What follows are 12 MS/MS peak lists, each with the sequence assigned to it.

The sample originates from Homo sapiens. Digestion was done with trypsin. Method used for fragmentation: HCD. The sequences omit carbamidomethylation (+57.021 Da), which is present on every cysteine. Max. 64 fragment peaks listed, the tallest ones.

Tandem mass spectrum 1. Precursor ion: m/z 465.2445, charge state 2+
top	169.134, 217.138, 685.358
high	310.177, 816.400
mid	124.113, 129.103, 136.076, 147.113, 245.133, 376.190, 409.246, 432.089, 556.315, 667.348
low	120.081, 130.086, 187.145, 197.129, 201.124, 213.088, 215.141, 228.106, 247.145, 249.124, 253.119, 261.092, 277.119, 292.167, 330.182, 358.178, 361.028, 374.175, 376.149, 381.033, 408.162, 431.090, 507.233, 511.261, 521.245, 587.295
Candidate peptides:
1) LMEFVYK [99%]
Elemental formula: C45H68N8O11S; Calculated mass: 928.4728 Da; Precursor mass error: +1.7 ppm; Matched intensity: 71%; Species: Homo sapiens
Fragment matches:
| m/z | ion |
|---|---|
| 120.08 | immonium F |
| 129.10 | y1-H2O |
| 130.09 | y1-NH3 |
| 136.08 | immonium Y |
| 147.11 | y1 |
| 217.14 | a2 |
| 245.13 | b2 |
| 247.15 | int FV |
| 249.12 | int EF-CO |
| 261.09 | int ME |
| 277.12 | int EF |
| 292.17 | y2-H2O |
| 310.18 | y2 |
| 358.18 | int EFV-H2O |
| 374.18 | b3 |
| 376.19 | int EFV |
| 408.16 | int MEF |
| 409.25 | y3 |
| 507.23 | int MEFV |
| 521.25 | b4 |
| 556.32 | y4 |
| 667.35 | y5-H2O |
| 685.36 | y5 |
| 816.40 | y6 |

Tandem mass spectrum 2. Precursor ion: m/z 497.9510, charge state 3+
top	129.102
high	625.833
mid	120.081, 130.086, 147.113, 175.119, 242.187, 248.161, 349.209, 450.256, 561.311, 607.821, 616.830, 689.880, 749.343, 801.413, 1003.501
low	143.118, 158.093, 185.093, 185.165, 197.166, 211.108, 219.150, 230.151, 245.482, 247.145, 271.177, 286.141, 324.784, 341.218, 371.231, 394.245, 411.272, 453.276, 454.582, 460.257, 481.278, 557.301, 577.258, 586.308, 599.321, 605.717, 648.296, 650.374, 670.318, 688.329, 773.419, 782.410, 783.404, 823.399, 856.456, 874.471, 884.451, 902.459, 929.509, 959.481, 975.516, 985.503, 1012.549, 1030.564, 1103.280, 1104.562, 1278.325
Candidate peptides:
1) LKETDRVSITTTK [99%]
Elemental formula: C63H114N18O23; Calculated mass: 1490.8304 Da; Precursor mass error: +0.5 ppm; Matched intensity: 59%; Species: Homo sapiens
Fragment matches:
| m/z | ion |
|---|---|
| 129.10 | y1-H2O |
| 130.09 | y1-NH3 |
| 147.11 | y1 |
| 230.15 | y2-H2O |
| 242.19 | b2 |
| 248.16 | y2 |
| 349.21 | y3 |
| 371.23 | b3 |
| 450.26 | y4 |
| 453.28 | y8 2+ |
| 460.26 | y12 3+ |
| 561.31 | y10 2+ |
| 616.83 | y11-H2O 2+ |
| 625.83 | y11 2+ |
| 650.37 | y6 |
| 689.88 | y12 2+ |
| 929.51 | b8 |

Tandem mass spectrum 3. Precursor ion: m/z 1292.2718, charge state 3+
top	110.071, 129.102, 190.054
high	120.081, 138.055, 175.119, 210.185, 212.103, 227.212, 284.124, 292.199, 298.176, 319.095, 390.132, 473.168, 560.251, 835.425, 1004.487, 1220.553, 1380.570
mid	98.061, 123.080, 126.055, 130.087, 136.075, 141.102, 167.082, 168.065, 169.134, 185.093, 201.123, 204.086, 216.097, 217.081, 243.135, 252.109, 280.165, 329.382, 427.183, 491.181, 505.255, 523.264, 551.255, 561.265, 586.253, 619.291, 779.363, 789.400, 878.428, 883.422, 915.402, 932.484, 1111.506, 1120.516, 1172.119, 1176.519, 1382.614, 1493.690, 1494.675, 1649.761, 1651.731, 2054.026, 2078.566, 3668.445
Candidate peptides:
1) (+42.01)-M(+15.99)EATLEQHLEDTMKNPSIVGVLCTDSQGLNLGCR [90%]
Elemental formula: C159H264N46O58S4; Calculated mass: 3873.8005 Da; Precursor mass error: -1.8 ppm; Matched intensity: 39%; Species: Homo sapiens
Fragment matches:
| m/z | ion |
|---|---|
| 110.07 | immonium H |
| 175.12 | y1 |
| 190.05 | b1 |
| 280.17 | int PSI-H2O |
| 298.18 | int PSI |
| 319.10 | b2 |
| 390.13 | b3 |
| 427.18 | b4-CH4SO |
| 473.17 | b4-H2O |
| 491.18 | b4 |
| 505.26 | y4 |
| 551.26 | y10-H2O 2+ |
| 586.25 | b5-H2O |
| 619.29 | y5 |
| 789.40 | y7 |
| 915.40 | b15 2+ |
| 1004.49 | y9 |
| 1111.51 | b9 |
| 1220.55 | y11 |
| 1493.69 | y13 |
| 1649.76 | y15 |

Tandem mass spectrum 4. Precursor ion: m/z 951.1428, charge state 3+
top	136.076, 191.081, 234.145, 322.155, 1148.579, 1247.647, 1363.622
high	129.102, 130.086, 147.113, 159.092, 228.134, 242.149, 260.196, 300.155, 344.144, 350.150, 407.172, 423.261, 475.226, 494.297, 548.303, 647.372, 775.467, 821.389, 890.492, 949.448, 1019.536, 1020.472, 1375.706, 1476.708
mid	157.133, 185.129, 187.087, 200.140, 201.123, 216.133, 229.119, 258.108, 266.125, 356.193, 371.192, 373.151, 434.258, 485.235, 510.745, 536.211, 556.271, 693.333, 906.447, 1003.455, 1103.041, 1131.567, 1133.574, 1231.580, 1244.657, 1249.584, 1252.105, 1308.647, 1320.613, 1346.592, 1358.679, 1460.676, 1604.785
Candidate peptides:
1) (+43.01)-ALQEAHQQALDDLQVEEDKVNSLSK [99%]
Elemental formula: C119H195N35O46; Calculated mass: 2850.3995 Da; Precursor mass error: +2.5 ppm; Matched intensity: 63%; Species: Homo sapiens
Fragment matches:
| m/z | ion |
|---|---|
| 129.10 | y1-H2O |
| 130.09 | y1-NH3 |
| 147.11 | y1 |
| 157.13 | int AL-CO |
| 185.13 | int AL |
| 200.14 | a2 |
| 201.12 | int SL |
| 216.13 | y2-H2O |
| 228.13 | b2 |
| 229.12 | int LD |
| 234.15 | y2 |
| 242.15 | int LQ |
| 258.11 | int QE |
| 266.13 | int HQ |
| 300.16 | int ALD |
| 344.14 | int LDD |
| 356.19 | b3 |
| 371.19 | int LQE |
| 434.26 | y4 |
| 475.23 | b8 2+ |
| 485.24 | b4 |
| 510.75 | b9 2+ |
| 548.30 | y5 |
| 556.27 | b5 |
| 647.37 | y6 |
| 693.33 | b6 |
| 775.47 | y7 |
| 821.39 | b7 |
| 890.49 | y8 |
| 949.45 | b8 |
| 1003.46 | b9-NH3 |
| 1019.54 | y9 |
| 1133.57 | b10 |
| 1148.58 | y10 |
| 1231.58 | b11-NH3 |
| 1247.65 | y11 |
| 1346.59 | b12-NH3 |
| 1358.68 | y12-NH3 |
| 1363.62 | b12 |
| 1375.71 | y12 |
| 1476.71 | b13 |

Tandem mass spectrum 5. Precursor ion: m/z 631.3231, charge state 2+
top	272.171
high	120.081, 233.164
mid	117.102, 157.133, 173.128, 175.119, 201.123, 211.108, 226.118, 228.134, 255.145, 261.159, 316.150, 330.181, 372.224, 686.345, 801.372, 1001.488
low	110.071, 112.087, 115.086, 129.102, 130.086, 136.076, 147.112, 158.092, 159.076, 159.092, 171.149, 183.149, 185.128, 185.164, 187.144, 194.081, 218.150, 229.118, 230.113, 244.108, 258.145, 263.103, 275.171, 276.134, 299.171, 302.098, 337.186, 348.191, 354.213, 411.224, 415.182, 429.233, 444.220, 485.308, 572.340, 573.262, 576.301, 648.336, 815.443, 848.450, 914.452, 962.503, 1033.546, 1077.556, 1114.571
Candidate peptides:
1) FLSLDLQ(+0.98)GDPR [99%]
Elemental formula: C56H88N14O19; Calculated mass: 1260.6350 Da; Precursor mass error: -2.7 ppm; Matched intensity: 71%; Species: Homo sapiens
Fragment matches:
| m/z | ion |
|---|---|
| 112.09 | immonium R-NH3 |
| 120.08 | immonium F |
| 158.09 | y1-NH3 |
| 173.13 | int LS-CO |
| 175.12 | y1 |
| 201.12 | int LS |
| 229.12 | int LD |
| 233.16 | a2 |
| 255.15 | y2-NH3 |
| 261.16 | b2 |
| 272.17 | y2 |
| 302.10 | int Q(+0.98)GD |
| 316.15 | int SLD |
| 330.18 | b3-H2O |
| 348.19 | b3 |
| 415.18 | int DLQ(+0.98)G |
| 429.23 | int LSLD |
| 444.22 | y4 |
| 573.26 | y5 |
| 576.30 | b5 |
| 686.35 | y6 |
| 801.37 | y7 |
| 914.45 | y8 |
| 1001.49 | y9 |
| 1114.57 | y10 |

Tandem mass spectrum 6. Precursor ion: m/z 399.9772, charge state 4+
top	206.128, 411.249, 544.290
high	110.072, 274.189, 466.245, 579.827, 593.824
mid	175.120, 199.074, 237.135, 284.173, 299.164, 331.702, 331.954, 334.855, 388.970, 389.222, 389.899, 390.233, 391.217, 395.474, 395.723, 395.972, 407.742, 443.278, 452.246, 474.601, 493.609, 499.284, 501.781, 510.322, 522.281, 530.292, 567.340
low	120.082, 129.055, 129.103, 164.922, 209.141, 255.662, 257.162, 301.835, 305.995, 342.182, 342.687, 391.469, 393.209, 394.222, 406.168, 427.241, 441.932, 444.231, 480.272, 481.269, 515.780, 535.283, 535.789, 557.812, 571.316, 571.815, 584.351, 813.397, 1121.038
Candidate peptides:
1) TGDRPRTFVGVHVR [99%]
Elemental formula: C69H113N25O19; Calculated mass: 1595.8645 Da; Precursor mass error: +9.5 ppm; Matched intensity: 72%; Species: Homo sapiens
Fragment matches:
| m/z | ion |
|---|---|
| 110.07 | immonium H |
| 120.08 | immonium F |
| 175.12 | y1 |
| 206.13 | y3 2+ |
| 209.14 | int VH-CO |
| 237.14 | int VH |
| 255.66 | y4 2+ |
| 257.16 | y2-NH3 |
| 274.19 | y2 |
| 284.17 | y5 2+ |
| 331.70 | y11 4+ |
| 331.95 | y11 4+ 13C |
| 342.18 | b6 2+ |
| 389.90 | y10 3+ |
| 390.23 | y10 3+ 13C |
| 394.22 | y3-NH3 |
| 395.47 | parent-H2O 4+ |
| 395.72 | parent-NH3 4+ |
| 395.97 | parent-NH3 4+ 13C |
| 411.25 | y3 |
| 441.93 | y11 3+ |
| 466.25 | b8 2+ |
| 480.27 | y12 3+ |
| 499.28 | y13 3+ |
| 510.32 | y4 |
| 515.78 | b9 2+ |
| 535.28 | b10-H2O 2+ |
| 535.79 | b10-H2O 2+ 13C |
| 544.29 | b10 2+ |
| 567.34 | y5 |
| 584.35 | y10 2+ |
| 593.82 | b11 2+ |

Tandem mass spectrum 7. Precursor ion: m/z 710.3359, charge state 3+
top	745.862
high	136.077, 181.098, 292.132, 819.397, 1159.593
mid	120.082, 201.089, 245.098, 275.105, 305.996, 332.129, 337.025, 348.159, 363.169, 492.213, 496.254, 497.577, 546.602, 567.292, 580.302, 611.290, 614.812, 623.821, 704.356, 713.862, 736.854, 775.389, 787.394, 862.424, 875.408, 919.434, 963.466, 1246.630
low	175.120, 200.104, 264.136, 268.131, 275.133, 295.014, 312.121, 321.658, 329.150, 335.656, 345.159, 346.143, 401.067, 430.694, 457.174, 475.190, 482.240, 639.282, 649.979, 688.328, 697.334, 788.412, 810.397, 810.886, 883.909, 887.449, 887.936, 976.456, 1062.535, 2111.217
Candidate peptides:
1) YQAEFPM(+15.99)SPVTSAHAGTYR [99%]
Elemental formula: C94H137N25O30S; Calculated mass: 2127.9684 Da; Precursor mass error: +8.2 ppm; Matched intensity: 85%
Fragment matches:
| m/z | ion |
|---|---|
| 120.08 | immonium F |
| 136.08 | immonium Y |
| 175.12 | y1 |
| 200.10 | int QA |
| 201.09 | int AE |
| 245.10 | int PM(+15.99) |
| 264.14 | a2 |
| 275.11 | b2-NH3 |
| 292.13 | b2 |
| 329.15 | int QAE |
| 332.13 | int PM(+15.99)S |
| 345.16 | b3-H2O |
| 346.14 | b3-NH3 |
| 348.16 | int AEF |
| 363.17 | b3 |
| 475.19 | b4-NH3 |
| 482.24 | y9 2+ |
| 492.21 | b4 |
| 496.25 | y4 |
| 567.29 | y5 |
| 580.30 | y11 2+ |
| 611.29 | a5 |
| 614.81 | y12-H2O 2+ |
| 623.82 | y12 2+ |
| 639.28 | b5 |
| 688.33 | y13-H2O 2+ |
| 697.33 | y13 2+ |
| 704.36 | y6 |
| 713.86 | y14-CH4SO 2+ |
| 736.85 | y14-H2O 2+ |
| 745.86 | y14 2+ |
| 775.39 | y7 |
| 787.39 | y15-CH4SO 2+ |
| 810.40 | y15-H2O 2+ |
| 810.89 | y15-NH3 2+ |
| 819.40 | y15 2+ |
| 862.42 | y8 |
| 875.41 | y16-NH3 2+ |
| 883.91 | y16 2+ |
| 919.43 | y17 2+ |
| 963.47 | y9 |
| 1062.54 | y10 |
| 1159.59 | y11 |
| 1246.63 | y12 |

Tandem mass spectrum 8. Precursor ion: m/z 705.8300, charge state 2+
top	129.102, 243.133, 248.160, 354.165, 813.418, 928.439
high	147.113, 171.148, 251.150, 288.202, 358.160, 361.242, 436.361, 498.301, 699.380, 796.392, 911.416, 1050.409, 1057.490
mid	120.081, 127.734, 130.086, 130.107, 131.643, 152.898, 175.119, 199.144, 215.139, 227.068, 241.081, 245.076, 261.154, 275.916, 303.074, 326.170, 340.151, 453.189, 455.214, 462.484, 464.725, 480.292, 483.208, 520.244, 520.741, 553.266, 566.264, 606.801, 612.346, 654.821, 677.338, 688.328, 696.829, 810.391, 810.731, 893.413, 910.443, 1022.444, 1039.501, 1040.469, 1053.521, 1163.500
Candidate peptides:
1) (-17.03)-QELEDNSNHLTK [90%]
Elemental formula: C58H91N17O24; Calculated mass: 1409.6423 Da; Precursor mass error: +2.2 ppm; Matched intensity: 73%; Species: Homo sapiens
Fragment matches:
| m/z | ion |
|---|---|
| 129.10 | y1-H2O |
| 130.09 | y1-NH3 |
| 130.11 | y1-H2O 13C |
| 147.11 | y1 |
| 215.14 | int LT |
| 227.07 | int ED-H2O |
| 241.08 | b2 |
| 243.13 | int EL |
| 245.08 | int ED |
| 248.16 | y2 |
| 251.15 | int HL |
| 326.17 | a3 |
| 340.15 | int LED-H2O |
| 354.17 | b3 |
| 358.16 | int LED |
| 361.24 | y3 |
| 455.21 | a4 |
| 464.73 | y8 2+ |
| 480.29 | y4-H2O |
| 483.21 | b4 |
| 498.30 | y4 |
| 520.24 | y9-H2O 2+ |
| 612.35 | y5 |
| 699.38 | y6 |
| 796.39 | y7-NH3 |
| 813.42 | y7 |
| 910.44 | y8-H2O |
| 911.42 | y8-NH3 |
| 928.44 | y8 |
| 1040.47 | y9-NH3 |
| 1050.41 | b9 |
| 1057.49 | y9 |
| 1163.50 | b10 |

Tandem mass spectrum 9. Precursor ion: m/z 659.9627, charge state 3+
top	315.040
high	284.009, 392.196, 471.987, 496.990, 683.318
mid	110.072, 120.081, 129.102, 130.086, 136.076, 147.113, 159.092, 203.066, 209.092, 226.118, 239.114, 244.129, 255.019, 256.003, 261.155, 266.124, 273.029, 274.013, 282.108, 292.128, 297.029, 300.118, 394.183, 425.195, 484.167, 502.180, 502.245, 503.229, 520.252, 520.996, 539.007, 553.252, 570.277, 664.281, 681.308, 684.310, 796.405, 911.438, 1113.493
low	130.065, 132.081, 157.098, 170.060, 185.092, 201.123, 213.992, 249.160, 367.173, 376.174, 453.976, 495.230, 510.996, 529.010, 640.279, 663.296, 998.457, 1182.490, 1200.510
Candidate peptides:
1) WTHQQPSDSDLYQMNK [99%]
Elemental formula: C85H124N24O29S; Calculated mass: 1976.8687 Da; Precursor mass error: -1.2 ppm; Matched intensity: 59%; Species: Homo sapiens
Fragment matches:
| m/z | ion |
|---|---|
| 110.07 | immonium H |
| 129.10 | y1-H2O |
| 130.09 | y1-NH3 |
| 136.08 | immonium Y |
| 147.11 | y1 |
| 157.10 | int PS-CO |
| 159.09 | immonium W |
| 185.09 | int PS |
| 203.07 | int SD |
| 226.12 | int QP |
| 239.11 | int TH |
| 244.13 | y2-NH3 |
| 261.16 | y2 |
| 266.12 | int HQ |
| 282.11 | int PSD-H2O |
| 292.13 | int YQ |
| 300.12 | int PSD |
| 367.17 | int THQ |
| 392.20 | y3 |
| 394.18 | int HQQ |
| 425.20 | b3 |
| 495.23 | int THQQ |
| 502.18 | int PSDSD |
| 502.25 | y4-H2O |
| 503.23 | y4-NH3 |
| 520.25 | y4 |
| 553.25 | b4 |
| 640.28 | y11-H2O 2+ |
| 663.30 | b5-H2O |
| 664.28 | b5-NH3 |
| 681.31 | b5 |
| 683.32 | y5 |
| 796.41 | y6 |
| 911.44 | y7 |
| 998.46 | y8 |
| 1113.49 | y9 |
| 1182.49 | b10 |
| 1200.51 | y10 |

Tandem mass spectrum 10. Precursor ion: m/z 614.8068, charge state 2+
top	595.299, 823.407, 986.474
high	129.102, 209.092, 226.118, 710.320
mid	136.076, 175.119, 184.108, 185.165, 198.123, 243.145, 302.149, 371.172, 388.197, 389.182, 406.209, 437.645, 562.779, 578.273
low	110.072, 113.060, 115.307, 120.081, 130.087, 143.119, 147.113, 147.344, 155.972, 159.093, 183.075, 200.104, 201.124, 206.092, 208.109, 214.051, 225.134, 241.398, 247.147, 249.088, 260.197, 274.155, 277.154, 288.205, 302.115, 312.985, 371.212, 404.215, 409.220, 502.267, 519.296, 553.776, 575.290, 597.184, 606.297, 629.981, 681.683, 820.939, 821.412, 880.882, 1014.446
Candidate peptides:
1) NKYLDWAYR [99%]
Elemental formula: C58H81N15O15; Calculated mass: 1227.6037 Da; Precursor mass error: -3.7 ppm; Matched intensity: 61%; Species: Homo sapiens
Fragment matches:
| m/z | ion |
|---|---|
| 136.08 | immonium Y |
| 159.09 | immonium W |
| 175.12 | y1 |
| 225.13 | b2-H2O |
| 226.12 | b2-NH3 |
| 243.15 | b2 |
| 277.15 | int YL |
| 302.12 | int DW |
| 388.20 | b3-H2O |
| 389.18 | b3-NH3 |
| 406.21 | b3 |
| 409.22 | y3 |
| 502.27 | b4-NH3 |
| 519.30 | b4 |
| 578.27 | y4-NH3 |
| 595.30 | y4 |
| 606.30 | parent-NH3 2+ |
| 710.32 | y5 |
| 823.41 | y6 |
| 986.47 | y7 |

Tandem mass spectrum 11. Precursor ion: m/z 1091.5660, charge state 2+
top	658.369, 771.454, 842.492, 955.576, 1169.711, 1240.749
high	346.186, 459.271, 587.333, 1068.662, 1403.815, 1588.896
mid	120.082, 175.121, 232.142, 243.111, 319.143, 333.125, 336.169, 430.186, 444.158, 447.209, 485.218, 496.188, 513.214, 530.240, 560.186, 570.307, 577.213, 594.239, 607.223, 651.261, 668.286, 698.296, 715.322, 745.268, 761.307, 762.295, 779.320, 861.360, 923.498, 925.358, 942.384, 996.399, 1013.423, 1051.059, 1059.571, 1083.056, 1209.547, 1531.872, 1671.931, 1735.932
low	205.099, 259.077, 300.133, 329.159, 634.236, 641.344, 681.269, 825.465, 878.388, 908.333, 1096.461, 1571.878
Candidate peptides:
1) FGNQM(+15.99)GQYATLLALAQLNGR [99%]
Elemental formula: C95H152N28O29S; Calculated mass: 2181.1001 Da; Precursor mass error: +8.0 ppm; Matched intensity: 90%; Species: Homo sapiens
Fragment matches:
| m/z | ion |
|---|---|
| 120.08 | immonium F |
| 175.12 | y1 |
| 205.10 | b2 |
| 232.14 | y2 |
| 243.11 | int NQ |
| 300.13 | int GNQ |
| 319.14 | b3 |
| 329.16 | y3-NH3 |
| 333.13 | int QM(+15.99)G |
| 346.19 | y3 |
| 459.27 | y4 |
| 496.19 | int M(+15.99)GQY |
| 530.24 | b5-CH4SO |
| 570.31 | y5-NH3 |
| 577.21 | b5-NH3 |
| 587.33 | y5 |
| 594.24 | b5 |
| 634.24 | b6-NH3 |
| 641.34 | y6-NH3 |
| 651.26 | b6 |
| 658.37 | y6 |
| 715.32 | b7-CH4SO |
| 761.31 | b7-H2O |
| 762.30 | b7-NH3 |
| 771.45 | y7 |
| 779.32 | b7 |
| 825.47 | y8-NH3 |
| 842.49 | y8 |
| 878.39 | b8-CH4SO |
| 923.50 | y17-H2O 2+ |
| 925.36 | b8-NH3 |
| 942.38 | b8 |
| 955.58 | y9 |
| 996.40 | b9-NH3 |
| 1013.42 | b9 |
| 1059.57 | parent-CH4SO 2+ |
| 1068.66 | y10 |
| 1083.06 | parent-NH3 2+ |
| 1096.46 | b10-H2O |
| 1169.71 | y11 |
| 1209.55 | b11-H2O |
| 1240.75 | y12 |
| 1403.82 | y13 |
| 1531.87 | y14 |
| 1571.88 | y15-NH3 |
| 1588.90 | y15 |
| 1671.93 | y16-CH4SO |
| 1735.93 | y16 |

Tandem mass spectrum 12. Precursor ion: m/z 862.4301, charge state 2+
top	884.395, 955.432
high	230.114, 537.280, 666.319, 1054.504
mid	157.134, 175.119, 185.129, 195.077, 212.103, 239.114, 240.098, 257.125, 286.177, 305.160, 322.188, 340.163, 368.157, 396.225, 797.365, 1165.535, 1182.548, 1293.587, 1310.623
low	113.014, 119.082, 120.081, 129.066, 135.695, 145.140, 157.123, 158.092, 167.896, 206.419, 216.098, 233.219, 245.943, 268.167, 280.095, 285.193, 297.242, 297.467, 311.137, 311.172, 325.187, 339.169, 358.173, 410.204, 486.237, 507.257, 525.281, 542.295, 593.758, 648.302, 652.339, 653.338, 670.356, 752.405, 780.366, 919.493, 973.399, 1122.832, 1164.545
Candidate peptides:
1) ALTQQQVASMQ(+0.98)SQFR [98%]
Elemental formula: C72H118N22O25S; Calculated mass: 1722.8359 Da; Precursor mass error: +5.6 ppm; Matched intensity: 78%; Species: Homo sapiens
Fragment matches:
| m/z | ion |
|---|---|
| 120.08 | immonium F |
| 157.13 | a2 |
| 158.09 | y1-NH3 |
| 175.12 | y1 |
| 185.13 | b2 |
| 212.10 | int TQ-H2O |
| 216.10 | int SQ |
| 230.11 | int TQ |
| 257.13 | int QQ |
| 268.17 | b3-H2O |
| 286.18 | b3 |
| 305.16 | y2-NH3 |
| 322.19 | y2 |
| 340.16 | int TQQ-H2O |
| 358.17 | int TQQ |
| 396.23 | b4-H2O |
| 537.28 | y4 |
| 542.30 | b5 |
| 652.34 | b6-H2O |
| 666.32 | y5 |
| 670.36 | b6 |
| 797.37 | y6 |
| 884.40 | y7 |
| 955.43 | y8 |
| 1054.50 | y9 |
| 1164.55 | y10-H2O |
| 1165.54 | y10-NH3 |
| 1182.55 | y10 |
| 1293.59 | y11-NH3 |
| 1310.62 | y11 |